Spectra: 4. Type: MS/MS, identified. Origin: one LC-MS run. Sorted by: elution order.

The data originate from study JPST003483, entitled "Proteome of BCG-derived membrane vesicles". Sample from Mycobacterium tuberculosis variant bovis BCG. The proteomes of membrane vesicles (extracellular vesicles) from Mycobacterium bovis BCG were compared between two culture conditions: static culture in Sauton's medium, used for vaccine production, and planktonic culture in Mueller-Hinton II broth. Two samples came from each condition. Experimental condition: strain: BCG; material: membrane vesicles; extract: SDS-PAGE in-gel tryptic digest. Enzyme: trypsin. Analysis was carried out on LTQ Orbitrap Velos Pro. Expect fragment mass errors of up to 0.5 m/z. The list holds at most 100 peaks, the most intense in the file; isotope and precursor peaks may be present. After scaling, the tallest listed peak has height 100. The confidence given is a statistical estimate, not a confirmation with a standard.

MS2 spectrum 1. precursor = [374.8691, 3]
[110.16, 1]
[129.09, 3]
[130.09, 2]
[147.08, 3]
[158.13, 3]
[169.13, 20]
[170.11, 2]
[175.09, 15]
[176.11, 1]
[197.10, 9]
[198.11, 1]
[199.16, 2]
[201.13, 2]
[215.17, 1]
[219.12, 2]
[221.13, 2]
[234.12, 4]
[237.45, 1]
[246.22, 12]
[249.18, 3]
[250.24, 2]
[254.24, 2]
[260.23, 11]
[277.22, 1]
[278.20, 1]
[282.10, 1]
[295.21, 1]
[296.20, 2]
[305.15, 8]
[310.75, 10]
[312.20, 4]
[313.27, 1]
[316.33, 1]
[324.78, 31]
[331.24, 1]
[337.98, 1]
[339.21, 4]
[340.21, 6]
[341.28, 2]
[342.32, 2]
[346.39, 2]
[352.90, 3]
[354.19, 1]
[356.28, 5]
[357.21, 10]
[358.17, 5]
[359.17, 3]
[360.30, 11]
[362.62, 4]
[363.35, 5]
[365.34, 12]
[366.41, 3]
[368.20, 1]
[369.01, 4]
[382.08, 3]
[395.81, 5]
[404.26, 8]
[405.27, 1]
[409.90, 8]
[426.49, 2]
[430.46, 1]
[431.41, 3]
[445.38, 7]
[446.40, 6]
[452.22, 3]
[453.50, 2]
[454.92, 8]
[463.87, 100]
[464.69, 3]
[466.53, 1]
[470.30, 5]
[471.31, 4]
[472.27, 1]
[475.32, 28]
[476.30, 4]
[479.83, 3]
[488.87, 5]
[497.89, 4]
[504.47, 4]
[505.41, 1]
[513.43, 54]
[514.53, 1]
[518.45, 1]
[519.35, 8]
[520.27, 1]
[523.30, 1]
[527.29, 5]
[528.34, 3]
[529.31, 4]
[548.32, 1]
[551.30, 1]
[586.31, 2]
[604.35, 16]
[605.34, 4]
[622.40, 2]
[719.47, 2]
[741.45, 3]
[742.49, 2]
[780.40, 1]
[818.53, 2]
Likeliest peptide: PVGQHEAVASK 99%
Modifications: none | Mass error: +2.3 ppm | Intensity explained: 62% | Backbone bonds with an ion: 9 of 10 | Source protein: Probable acyl-CoA dehydrogenase FadE10 (fadE10, P9WQF7) | Protein's organism: Mycobacterium tuberculosis | Measured neutral mass: 1121.585 Da | Residues the ladder does not order: G3-Q4
Ions assigned: 147.08 [y1], 234.12 [y2], 305.15 [y3], 404.26 [y4], 475.32 [y5], 604.35 [y6], 741.45 [y7], 463.87 [y9 2+], 513.43 [y10 2+], 197.10 [b2], 519.35 [b5], 260.23 [b5 2+], 324.78 [b6 2+], 360.30 [b7 2+], 409.90 [b8 2+], 445.38 [b9 2+], 488.87 [b10 2+], 129.09 [y1-H2O], 454.92 [y9-H2O 2+], 169.13 [a2], 405.27 [y4 M+1], 476.30 [y5 M+1], 520.27 [b5 M+1], 605.34 [y6 M+1], 742.49 [y7 M+1]

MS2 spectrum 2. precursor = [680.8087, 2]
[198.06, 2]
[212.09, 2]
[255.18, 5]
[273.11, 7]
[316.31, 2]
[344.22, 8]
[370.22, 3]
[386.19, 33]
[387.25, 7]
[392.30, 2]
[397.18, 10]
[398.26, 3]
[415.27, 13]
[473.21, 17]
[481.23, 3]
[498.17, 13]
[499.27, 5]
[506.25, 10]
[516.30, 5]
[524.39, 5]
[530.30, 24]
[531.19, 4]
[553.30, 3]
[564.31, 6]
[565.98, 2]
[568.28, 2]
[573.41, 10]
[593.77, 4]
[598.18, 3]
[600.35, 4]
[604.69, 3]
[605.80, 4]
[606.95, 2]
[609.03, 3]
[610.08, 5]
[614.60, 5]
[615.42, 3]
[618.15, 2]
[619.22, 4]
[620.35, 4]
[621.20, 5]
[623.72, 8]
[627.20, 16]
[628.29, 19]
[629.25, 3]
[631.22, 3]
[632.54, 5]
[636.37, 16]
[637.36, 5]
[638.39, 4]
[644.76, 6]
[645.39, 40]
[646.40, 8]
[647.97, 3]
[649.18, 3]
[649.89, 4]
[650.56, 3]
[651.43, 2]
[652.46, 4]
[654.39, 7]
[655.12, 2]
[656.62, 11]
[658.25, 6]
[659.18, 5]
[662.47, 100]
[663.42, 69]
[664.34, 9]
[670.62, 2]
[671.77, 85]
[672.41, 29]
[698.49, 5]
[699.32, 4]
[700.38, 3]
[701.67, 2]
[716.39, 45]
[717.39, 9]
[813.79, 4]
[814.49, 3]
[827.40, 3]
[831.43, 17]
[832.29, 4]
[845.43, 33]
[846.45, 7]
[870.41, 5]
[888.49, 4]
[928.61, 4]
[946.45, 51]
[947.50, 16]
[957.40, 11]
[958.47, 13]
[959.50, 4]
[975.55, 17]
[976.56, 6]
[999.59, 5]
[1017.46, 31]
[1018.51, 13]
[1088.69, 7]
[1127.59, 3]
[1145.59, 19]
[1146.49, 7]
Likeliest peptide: NTGAATEADGSPNR 99%
Modifications: none | Mass error: +1.0 ppm | Intensity explained: 57% | Backbone bonds with an ion: 9 of 13 | Source protein: Glutamine synthetase (glnA1, P9WN39) | Protein's organism: Mycobacterium tuberculosis | Measured neutral mass: 1359.603 Da | Cleavage: one end was not made by the enzyme | Residues the ladder does not order: N1-T2, A8-D9, P12-R14
Ions assigned: 386.19 [y3], 473.21 [y4], 530.30 [y5], 716.39 [y7], 845.43 [y8], 946.45 [y9], 1017.46 [y10], 1145.59 [y12], 573.41 [y12 2+], 273.11 [b3], 344.22 [b4], 415.27 [b5], 516.30 [b6], 831.43 [b9], 888.49 [b10], 975.55 [b11], 827.40 [y8-H2O], 999.59 [y10-H2O], 1127.59 [y12-H2O], 198.06 [b2-H2O], 255.18 [b3-H2O], 397.18 [b5-H2O], 498.17 [b6-H2O], 870.41 [b10-H2O], 957.40 [b11-H2O], 958.47 [b11-NH3], 316.31 [a4], 628.29 [b7-NH3 or y6-NH3], 645.39 [y6 or b7], 671.77 [precursor-H2O 2+], 531.19 [y5 M+1], 717.39 [y7 M+1], 832.29 [b9 M+1], 846.45 [y8 M+1], 947.50 [y9 M+1], 959.50 [b11-NH3 M+1], 976.56 [b11 M+1], 1018.51 [y10 M+1], 1146.49 [y12 M+1]

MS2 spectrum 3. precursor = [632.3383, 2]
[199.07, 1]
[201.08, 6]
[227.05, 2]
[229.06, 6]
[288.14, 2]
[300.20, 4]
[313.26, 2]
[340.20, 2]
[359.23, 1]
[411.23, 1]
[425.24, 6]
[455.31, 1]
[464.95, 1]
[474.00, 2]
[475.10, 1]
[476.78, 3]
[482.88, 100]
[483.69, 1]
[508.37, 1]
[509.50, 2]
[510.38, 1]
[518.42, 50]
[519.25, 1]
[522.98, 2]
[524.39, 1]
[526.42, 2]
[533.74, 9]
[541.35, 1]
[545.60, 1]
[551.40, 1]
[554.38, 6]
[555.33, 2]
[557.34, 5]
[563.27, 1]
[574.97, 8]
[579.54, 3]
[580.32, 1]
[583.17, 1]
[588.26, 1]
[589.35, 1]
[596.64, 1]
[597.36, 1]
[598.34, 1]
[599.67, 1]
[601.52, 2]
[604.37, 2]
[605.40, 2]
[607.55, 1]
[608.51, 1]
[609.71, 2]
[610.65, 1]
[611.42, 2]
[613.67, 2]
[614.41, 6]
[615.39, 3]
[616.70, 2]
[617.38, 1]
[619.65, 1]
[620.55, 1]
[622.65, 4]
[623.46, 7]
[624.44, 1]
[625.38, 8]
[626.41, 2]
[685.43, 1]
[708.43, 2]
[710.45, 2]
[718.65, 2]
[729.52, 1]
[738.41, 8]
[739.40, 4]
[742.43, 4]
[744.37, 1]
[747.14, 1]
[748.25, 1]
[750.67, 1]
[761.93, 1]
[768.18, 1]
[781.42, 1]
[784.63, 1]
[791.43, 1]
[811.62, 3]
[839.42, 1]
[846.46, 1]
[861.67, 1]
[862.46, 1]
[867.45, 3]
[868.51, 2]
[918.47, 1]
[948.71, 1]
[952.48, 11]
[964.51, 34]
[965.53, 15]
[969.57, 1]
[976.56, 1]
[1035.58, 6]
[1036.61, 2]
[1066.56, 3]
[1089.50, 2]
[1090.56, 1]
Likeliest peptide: DIAPELAEHLR 99%
Modifications: none | Mass error: +0.1 ppm | Intensity explained: 68% | Backbone bonds with an ion: 9 of 10 | Source protein: UPF0182 protein Rv3193c (Rv3193c, P9WFL3) | Protein's organism: Mycobacterium tuberculosis | Measured neutral mass: 1262.662 Da | Cleavage: one end was not made by the enzyme | Residues the ladder does not order: H9-L10
Ions assigned: 425.24 [y3], 554.38 [y4], 625.38 [y5], 738.41 [y6], 867.45 [y7], 964.51 [y8], 482.88 [y8 2+], 1035.58 [y9], 518.42 [y9 2+], 574.97 [y10 2+], 229.06 [b2], 300.20 [b3], 710.45 [b7], 1089.50 [b10], 201.08 [a2], 623.46 [precursor-H2O 2+], 555.33 [y4 M+1], 626.41 [y5 M+1], 739.40 [y6 M+1], 868.51 [y7 M+1], 965.53 [y8 M+1], 1036.61 [y9 M+1], 1090.56 [b10 M+1]

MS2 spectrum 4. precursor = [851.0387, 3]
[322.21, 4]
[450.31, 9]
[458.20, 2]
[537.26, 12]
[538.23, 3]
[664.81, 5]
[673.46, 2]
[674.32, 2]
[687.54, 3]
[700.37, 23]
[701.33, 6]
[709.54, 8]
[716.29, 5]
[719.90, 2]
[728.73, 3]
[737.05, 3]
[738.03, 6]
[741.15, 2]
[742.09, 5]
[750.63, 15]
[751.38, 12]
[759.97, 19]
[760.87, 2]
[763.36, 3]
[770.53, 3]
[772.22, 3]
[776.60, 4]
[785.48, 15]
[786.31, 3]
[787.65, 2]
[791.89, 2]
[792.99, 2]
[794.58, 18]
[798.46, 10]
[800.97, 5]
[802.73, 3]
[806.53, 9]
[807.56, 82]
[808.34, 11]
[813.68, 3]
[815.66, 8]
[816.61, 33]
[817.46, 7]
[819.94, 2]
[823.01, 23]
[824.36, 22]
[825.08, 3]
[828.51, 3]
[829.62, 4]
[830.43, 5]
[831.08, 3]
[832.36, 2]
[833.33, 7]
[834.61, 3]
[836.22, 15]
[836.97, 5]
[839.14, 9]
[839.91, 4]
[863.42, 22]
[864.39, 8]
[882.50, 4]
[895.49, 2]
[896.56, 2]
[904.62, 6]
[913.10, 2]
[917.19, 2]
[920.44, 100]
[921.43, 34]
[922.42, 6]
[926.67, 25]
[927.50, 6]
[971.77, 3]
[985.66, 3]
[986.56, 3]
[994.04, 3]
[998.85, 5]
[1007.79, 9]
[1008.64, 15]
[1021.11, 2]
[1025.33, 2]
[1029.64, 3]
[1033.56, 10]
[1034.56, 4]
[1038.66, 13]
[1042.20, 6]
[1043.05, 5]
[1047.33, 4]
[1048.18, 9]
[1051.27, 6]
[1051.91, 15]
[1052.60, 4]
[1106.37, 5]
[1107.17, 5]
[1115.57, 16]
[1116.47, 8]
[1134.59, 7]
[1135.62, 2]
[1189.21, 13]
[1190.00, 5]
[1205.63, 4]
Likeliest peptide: DTLGAPGPGPDESVATLGYYSQFR plus an iron(III) ion in place of three protons (+52.911 Da), site not determined 90%
Measured neutral mass: 2550.094 Da
Ions assigned: 322.21 [y2], 450.31 [y3], 537.26 [y4], 700.37 [y5], 920.44 [y7], 1033.56 [y8], 1134.59 [y9], 1205.63 [y10], 458.20 [b5], 759.97 [b16 2+], 816.61 [b17 2+], 926.67 [b19 2+], 1007.79 [b20 2+], 1051.91 [b21 2+], 1115.57 [b22 2+], 1189.21 [b23 2+], 1038.66 [y19-H2O 2+], 807.56 [b17-H2O 2+], 863.42 [y6 or b10], 538.23 [y4 M+1], 701.33 [y5 M+1], 921.43 [y7 M+1], 1034.56 [y8 M+1], 1135.62 [y9 M+1]